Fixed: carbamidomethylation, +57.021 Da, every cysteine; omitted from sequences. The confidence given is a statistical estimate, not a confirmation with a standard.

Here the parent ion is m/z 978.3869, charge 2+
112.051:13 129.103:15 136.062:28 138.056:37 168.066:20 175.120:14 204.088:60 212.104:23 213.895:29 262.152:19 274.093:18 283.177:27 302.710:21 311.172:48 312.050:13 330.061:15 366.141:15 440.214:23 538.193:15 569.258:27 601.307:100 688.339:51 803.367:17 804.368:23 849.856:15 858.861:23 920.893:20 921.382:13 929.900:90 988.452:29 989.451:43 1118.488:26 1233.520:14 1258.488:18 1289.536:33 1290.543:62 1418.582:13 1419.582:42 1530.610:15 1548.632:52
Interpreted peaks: [(175.120, "y1 +R"), (262.152, "y2 +S"), (601.307, "y6"), (688.339, "y7 +S"), (803.367, "y8 +D"), (988.452, "y10 +GQ"), (1289.536, "y13 +GDE"), (1418.582, "y14 +E"), (538.193, "b5"), (1530.610, "y15-NH3"), (212.104, "b3-H3PO4"), (311.172, "b4-H3PO4"), (440.214, "b5-H3PO4"), (569.258, "b6-H3PO4")]
Assignment: AAS(+79.97)VEEGDEGQDSPGGQSR
Probability correct: 99%
Modifications: phosphorylation on S3
Matched intensity: 36%
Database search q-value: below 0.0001
Species: Homo sapiens

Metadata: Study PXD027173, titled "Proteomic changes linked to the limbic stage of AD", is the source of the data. Source species: Homo sapiens. Sample conditions: material: brain tissue, perirhinal cortex; clinical group: Alzheimer's disease (Braak stage III-IV); extract: Fe(III)-IMAC phosphopeptide enrichment. Protease for the digest: trypsin. Setup: Q Exactive HF, HCD.